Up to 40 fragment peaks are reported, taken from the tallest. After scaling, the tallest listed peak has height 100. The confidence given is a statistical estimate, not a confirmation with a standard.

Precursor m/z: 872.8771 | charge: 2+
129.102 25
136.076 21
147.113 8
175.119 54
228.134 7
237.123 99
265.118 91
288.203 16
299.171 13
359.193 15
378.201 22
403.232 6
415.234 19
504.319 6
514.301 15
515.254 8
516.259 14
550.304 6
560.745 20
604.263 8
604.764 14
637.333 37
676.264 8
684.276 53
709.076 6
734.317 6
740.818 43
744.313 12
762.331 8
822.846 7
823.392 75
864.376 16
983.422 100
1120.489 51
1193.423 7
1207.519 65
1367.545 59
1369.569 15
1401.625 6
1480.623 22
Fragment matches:
175.119  y1
403.232  y3
550.304  y4
637.333  y5
823.392  y7
983.422  y8
1120.489  y9
560.745  y9++
1207.519  y10
604.263  y10++
1367.545  y11
684.276  y11++
1480.623  y12
740.818  y12++
265.118  b2
378.201  b3
762.331  b6
744.313  b6-H2O
237.123  a2
864.376  precursor-NH3++
136.076  Imm-Y
Proposed peptide: TYIC(cam)SHC(cam)GESFLDR 99%
Mods: carbamidomethylation on C4 and carbamidomethylation on C7
Calculated mass: 1743.7345 Da
Mass error: +3.0 ppm
Bond coverage: 10 of 13
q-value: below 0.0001
From protein: Zinc finger protein 629 (ZNF629, Q9UEG4)
Residues: 661-674
Neutral mass: 1743.740 Da
Order not shown by the fragments: T1-Y2, G8-E9, L12-D13

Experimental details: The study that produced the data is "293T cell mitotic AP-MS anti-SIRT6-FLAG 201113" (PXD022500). The sample is from Homo sapiens. Enzyme used for proteolysis: trypsin. The fragmentation method was HCD, and the measurements were made on Q Exactive HF.